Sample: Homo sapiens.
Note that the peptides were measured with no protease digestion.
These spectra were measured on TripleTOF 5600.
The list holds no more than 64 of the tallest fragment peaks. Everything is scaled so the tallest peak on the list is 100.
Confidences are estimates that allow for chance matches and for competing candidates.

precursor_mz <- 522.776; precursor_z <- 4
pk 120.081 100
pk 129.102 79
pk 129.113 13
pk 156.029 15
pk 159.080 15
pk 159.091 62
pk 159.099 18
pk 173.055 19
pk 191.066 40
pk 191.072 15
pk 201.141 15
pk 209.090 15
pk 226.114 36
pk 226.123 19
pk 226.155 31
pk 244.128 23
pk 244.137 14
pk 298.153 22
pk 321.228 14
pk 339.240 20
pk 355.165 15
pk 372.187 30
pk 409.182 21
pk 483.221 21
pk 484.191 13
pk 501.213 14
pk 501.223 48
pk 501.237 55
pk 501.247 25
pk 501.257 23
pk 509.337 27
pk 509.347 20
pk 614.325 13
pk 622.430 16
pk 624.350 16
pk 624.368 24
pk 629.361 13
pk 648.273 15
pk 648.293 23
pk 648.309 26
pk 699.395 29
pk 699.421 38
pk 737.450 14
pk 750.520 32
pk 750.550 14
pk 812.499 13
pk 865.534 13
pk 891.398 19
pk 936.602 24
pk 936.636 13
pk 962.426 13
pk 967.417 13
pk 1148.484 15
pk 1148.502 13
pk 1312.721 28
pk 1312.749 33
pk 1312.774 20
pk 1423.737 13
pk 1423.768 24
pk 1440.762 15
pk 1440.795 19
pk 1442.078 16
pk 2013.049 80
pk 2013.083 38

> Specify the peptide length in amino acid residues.
18 residues in total.

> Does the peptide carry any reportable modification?
No, there is none to report.

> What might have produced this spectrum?
DKQEFQDAWKLPKIAVDG
Confidence: 0.99
Could also be: n/a

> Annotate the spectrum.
{"imm F": 120.081, "imm W": 159.091, "y2-18": 173.055, "y2": 191.066, "b2-18": 226.123, "int PK": 226.155, "b2": 244.128, "int KLP": 339.240, "b3-17": 355.165, "b3": 372.187, "b4-18": 483.221, "b4-17": 484.191, "int QDAW": 501.213, "b4": 501.237, "int DAWK": 501.247, "int PKIAV": 509.347, "int PKIAVD": 624.368, "b5": 648.293, "y7": 699.395, "y8": 812.499, "b7": 891.398, "b8": 962.426, "b9": 1148.502, "y12": 1312.721, "y13-17": 1423.768, "y13": 1440.795, "b17": 2013.049}